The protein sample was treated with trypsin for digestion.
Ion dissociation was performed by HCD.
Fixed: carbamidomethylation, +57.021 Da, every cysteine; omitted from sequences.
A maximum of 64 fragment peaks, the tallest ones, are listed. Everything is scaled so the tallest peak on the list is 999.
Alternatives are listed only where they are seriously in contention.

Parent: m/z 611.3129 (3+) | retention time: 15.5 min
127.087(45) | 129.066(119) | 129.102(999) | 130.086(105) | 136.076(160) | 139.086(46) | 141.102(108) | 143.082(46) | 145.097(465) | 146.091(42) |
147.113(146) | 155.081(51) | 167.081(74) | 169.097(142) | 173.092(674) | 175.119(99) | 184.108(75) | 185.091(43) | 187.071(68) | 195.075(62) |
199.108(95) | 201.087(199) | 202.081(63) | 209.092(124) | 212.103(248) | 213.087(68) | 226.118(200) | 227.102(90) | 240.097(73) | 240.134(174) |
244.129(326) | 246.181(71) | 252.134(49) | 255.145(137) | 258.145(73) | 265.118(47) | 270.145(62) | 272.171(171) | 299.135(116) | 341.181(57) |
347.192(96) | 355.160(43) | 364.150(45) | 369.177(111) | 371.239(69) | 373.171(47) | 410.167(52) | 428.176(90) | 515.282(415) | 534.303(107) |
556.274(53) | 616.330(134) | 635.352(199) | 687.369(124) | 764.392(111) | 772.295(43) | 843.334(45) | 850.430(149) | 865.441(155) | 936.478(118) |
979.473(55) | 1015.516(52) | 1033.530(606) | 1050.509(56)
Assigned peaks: 136.076 is immonium Y, 175.119 is y1, 226.118 is b2-H2O, 227.102 is b2-NH3, 244.129 is b2, 252.134 is int PAT-H2O, 255.145 is y2-NH3, 270.145 is int PAT, 272.171 is y2, 299.135 is int PNS, 341.181 is b3, 371.239 is y3, 428.176 is int PNSE, 534.303 is y4, 556.274 is int PNSEK, 635.352 is y5, 764.392 is y6, 865.441 is y7, 936.478 is y8, 1015.516 is y9-H2O, 1033.530 is y9
Candidates:
1. KDPNSEKPATETYVPR (99%)
Formula: C79H126N22O28
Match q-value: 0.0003
Precursor neutral mass: 1830.917 Da
Order not fixed by the main ion series: K1-D2, N4-K7
Likely co-fragmented peptide: TAAEYATPAAEK (2+), giving 147.113 is y1, 173.092 is b2, 347.192 is y3, 373.171 is b4, 515.282 is y5, 616.330 is y6, 687.369 is y7, 850.430 is y8, 979.473 is y9, 1050.509 is y10